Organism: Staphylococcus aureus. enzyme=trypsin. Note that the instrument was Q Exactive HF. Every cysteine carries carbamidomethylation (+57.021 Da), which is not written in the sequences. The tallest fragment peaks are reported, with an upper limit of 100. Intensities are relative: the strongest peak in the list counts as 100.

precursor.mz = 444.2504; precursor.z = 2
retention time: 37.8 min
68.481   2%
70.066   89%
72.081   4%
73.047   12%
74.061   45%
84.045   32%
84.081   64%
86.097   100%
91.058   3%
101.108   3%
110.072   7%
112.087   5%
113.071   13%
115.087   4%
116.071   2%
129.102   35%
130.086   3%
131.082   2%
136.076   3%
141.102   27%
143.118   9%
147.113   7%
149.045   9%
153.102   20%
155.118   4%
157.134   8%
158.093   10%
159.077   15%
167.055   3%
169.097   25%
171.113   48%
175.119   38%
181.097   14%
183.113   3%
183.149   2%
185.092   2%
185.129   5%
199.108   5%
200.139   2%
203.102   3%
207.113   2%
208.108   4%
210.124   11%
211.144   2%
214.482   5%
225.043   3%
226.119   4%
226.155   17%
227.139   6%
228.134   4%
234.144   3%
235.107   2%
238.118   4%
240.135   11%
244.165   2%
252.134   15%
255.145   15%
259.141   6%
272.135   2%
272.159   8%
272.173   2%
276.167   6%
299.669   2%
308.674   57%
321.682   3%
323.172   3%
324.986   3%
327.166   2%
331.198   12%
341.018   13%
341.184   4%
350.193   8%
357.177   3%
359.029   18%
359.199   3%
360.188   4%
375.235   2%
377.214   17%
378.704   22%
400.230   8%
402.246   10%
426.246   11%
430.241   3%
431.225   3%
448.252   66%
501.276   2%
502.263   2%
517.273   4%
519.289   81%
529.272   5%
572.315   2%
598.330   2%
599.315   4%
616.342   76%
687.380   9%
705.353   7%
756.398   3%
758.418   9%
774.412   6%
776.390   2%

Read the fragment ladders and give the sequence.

Precursor record: m/z 444.2504 | charge 2+ | neutral mass 886.486 Da.

y ions read from the C-terminal end; the starting point is water plus a proton (19.018):
y1 175.119: +156.101 = R
y2 276.167: +101.048 = T
y3 377.214: +101.047 = T
y4 448.252: +71.038 = A
y5 519.289: +71.037 = A
y6 616.342: +97.053 = P
y8 774.412: +158.070 = a gap consistent with A + S, or G + T
Step from the last y ion to MH+: 113.08 = L/I

Reading the b ions from the N-terminus, with a proton (1.007) as the start:
b2 171.113: +170.106 = a gap consistent with A + V, or G + L/I
b3 272.159: +101.046 = T

Given the precursor mass, the b ion at 171.113 and the y ion at 774.412 break bonds that are 57.02 apart: G

Answer: the peptide is LGTPAATTR, with calculated mass 886.487 Da. The ladders do not distinguish L from I.

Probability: 99%
Peak assignments: 86.097 [immonium L/I]; 70.066 [immonium P]; 519.289 [y5]; 616.342 [y6]; 448.252 [y4]; 308.674 [y6^2+]; 171.113 [b2]; 74.061 [immonium T]; 175.119 [y1]; 141.102 [internal-PA-CO]; 169.097 [internal-PA]; 378.704 [y8-H2O^2+]; 153.102 [b2-H2O]; 377.214 [y3]; 159.077 [internal-GT]; 181.097 [internal-TP-H2O]; 240.135 [internal-PAA]; 158.093 [y1-NH3]; 143.118 [a2]; 350.193 [y7-H2O^2+]; 272.159 [b3]; 259.141 [y2-NH3]; 276.167 [y2]; 774.412 [y8]; 112.087 [immonium R-NH3]; 199.108 [internal-TP]; 341.184 [internal-TPAA]; 599.315 [y6-NH3]; 360.188 [y3-NH3]; 430.241 [y4-H2O]; 203.102 [internal-TT]; 431.225 [y4-NH3]; 756.398 [y8-H2O]; 359.199 [y7^2+]; 299.669 [y6-H2O^2+]; 131.082 [internal-GT-CO]; 327.166 [internal-GTPA]; 185.092 [internal-TT-H2O]; 598.330 [y6-H2O]; 502.263 [y5-NH3]; 244.165 [a3]; 501.276 [y5-H2O]